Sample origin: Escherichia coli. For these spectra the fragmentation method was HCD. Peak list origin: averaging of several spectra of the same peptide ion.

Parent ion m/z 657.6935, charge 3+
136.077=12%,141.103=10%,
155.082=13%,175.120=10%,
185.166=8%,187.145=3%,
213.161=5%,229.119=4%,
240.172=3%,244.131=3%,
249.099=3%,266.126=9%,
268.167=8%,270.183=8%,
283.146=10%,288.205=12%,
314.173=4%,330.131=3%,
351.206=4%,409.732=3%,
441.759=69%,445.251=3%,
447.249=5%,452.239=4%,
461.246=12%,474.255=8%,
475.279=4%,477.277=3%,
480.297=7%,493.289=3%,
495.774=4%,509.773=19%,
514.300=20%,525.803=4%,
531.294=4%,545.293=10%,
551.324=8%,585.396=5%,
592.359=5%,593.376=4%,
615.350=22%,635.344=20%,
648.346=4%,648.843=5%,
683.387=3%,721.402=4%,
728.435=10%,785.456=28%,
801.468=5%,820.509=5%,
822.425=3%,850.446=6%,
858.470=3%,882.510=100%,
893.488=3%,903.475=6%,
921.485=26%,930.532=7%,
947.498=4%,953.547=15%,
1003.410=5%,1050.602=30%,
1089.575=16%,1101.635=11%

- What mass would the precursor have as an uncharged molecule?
  (m/z − 1.00728) × 3 = 1970.059 Da.

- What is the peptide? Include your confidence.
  {"HQKVVEEAPAPGITPELR": "confident"}

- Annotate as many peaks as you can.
  175.120 y1, 288.205 y2, 514.300 y4, 615.350 y5, 728.435 y6, 785.456 y7, 882.510 y8, 441.759 y8^2+, 953.547 y9, 477.277 y9^2+, 1050.602 y10, 525.803 y10^2+, 266.126 b2, 493.289 b4, 592.359 b5, 721.402 b6, 850.446 b7, 921.485 b8, 461.246 b8^2+, 509.773 b9^2+, 1089.575 b10, 545.293 b10^2+, 249.099 b2-NH3, 475.279 b4-H2O, 903.475 b8-H2O, 452.239 b8-H2O^2+, 893.488 a8, 155.082 internal-PG, 229.119 internal-VE, 268.167 internal-PGI, 330.131 internal-EEA

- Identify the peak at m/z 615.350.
  Identity of m/z 615.350: y5 - the last 5 residues (TPELR), charge 1+.

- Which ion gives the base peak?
  m/z 882.510 is y8: the last 8 residues (PGITPELR), charge 1+.

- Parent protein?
  Biotin carboxylase (accC, P24182), residues 236 to 253.

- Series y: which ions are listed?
  y1, y2, y4, y5, y6, y7, y8, y9 and y10.